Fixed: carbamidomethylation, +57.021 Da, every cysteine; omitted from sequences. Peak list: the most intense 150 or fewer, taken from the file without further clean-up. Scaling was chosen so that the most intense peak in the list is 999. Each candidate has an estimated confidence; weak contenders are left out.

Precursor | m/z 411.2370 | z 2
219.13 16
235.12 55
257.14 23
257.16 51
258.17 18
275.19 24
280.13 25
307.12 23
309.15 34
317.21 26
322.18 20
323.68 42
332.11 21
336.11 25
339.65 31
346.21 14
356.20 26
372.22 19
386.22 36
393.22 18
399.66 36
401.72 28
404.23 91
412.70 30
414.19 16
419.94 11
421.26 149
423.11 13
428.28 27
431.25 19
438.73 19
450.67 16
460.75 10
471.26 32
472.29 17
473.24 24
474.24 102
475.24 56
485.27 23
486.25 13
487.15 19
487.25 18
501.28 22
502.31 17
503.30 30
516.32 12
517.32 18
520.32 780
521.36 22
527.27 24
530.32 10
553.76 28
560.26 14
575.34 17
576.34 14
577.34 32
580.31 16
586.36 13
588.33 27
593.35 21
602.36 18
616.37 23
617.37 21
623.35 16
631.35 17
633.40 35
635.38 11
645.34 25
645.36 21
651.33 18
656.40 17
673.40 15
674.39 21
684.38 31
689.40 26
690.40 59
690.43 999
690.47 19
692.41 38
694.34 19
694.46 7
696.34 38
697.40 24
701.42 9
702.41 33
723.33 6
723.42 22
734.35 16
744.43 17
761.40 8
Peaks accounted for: 690.43 [y6+], 520.32 [y4+], 421.26 [y3+], 404.23 [y3-NH3+], 257.16 [y2-NH3+], 633.40 [y5+], 503.30 [y4-NH3+], 317.21 [y5++], 616.37 [y5-NH3+], 502.31 [y4-H2O+], 673.40 [y6-NH3+], 346.21 [int VFV]
First choice: MGIVFVR [0.95]
Elemental formula: C38H64N10O8S; Theoretical neutral mass: 820.4629 Da; Bond coverage: 4 of 6; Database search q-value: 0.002; Protein's organism: Caulobacter vibrioides; Observed mass: 820.459 Da

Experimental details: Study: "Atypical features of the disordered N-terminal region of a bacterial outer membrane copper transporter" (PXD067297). Species of origin: Caulobacter vibrioides NA1000. The sample: strain: NA1000; medium: PYE. Protein digestion was performed with trypsin. For these measurements the instrument was timsTOF Pro.